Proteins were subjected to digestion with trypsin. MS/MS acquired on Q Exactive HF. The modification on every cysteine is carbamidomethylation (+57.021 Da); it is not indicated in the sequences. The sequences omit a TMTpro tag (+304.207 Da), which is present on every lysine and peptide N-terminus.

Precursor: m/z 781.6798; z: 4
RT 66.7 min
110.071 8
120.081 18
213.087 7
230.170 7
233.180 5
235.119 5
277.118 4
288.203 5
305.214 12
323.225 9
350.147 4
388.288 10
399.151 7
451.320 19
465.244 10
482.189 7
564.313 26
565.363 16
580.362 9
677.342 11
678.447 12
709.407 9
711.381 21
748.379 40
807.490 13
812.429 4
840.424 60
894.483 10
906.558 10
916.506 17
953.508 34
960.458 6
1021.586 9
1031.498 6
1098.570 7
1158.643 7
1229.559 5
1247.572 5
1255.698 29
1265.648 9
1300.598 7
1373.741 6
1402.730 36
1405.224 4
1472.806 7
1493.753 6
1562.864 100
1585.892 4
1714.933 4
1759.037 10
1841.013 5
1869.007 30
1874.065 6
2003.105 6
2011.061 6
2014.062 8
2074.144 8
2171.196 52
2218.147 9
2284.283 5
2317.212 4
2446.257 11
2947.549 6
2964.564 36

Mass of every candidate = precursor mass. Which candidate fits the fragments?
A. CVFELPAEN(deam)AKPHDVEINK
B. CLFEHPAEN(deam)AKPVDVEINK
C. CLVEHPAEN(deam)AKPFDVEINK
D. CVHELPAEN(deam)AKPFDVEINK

A
Totals of matched b and y ions: 23 for A, 10 for B, 10 for C and 11 for D.

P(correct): 95%
Annotation:
m/z 110.071: imm. H
m/z 120.081: imm. F
m/z 235.119: internal PH
m/z 277.118: internal FE
m/z 305.214: intact tag
m/z 350.147: internal PHD
m/z 451.320: y(1)
m/z 465.244: b(1)
m/z 564.313: b(2)
m/z 565.363: y(2)
m/z 678.447: y(3)
m/z 711.381: b(3)
m/z 807.490: y(4)
m/z 812.429: a(4)
m/z 840.424: b(4)
m/z 906.558: y(5)
m/z 916.506: internal PAEN(deam)AK
m/z 953.508: b(5)
m/z 1021.586: y(6)
m/z 1158.643: y(7)
m/z 1255.698: y(8)
m/z 1759.037: y(10)
m/z 1841.013: a(11)
m/z 1869.007: b(11)
m/z 1874.065: y(11)
m/z 2003.105: y(12)
m/z 2074.144: y(13)
m/z 2171.196: y(14)
m/z 2218.147: b(14)
m/z 2284.283: y(15)
m/z 2317.212: b(15)
m/z 2446.257: b(16)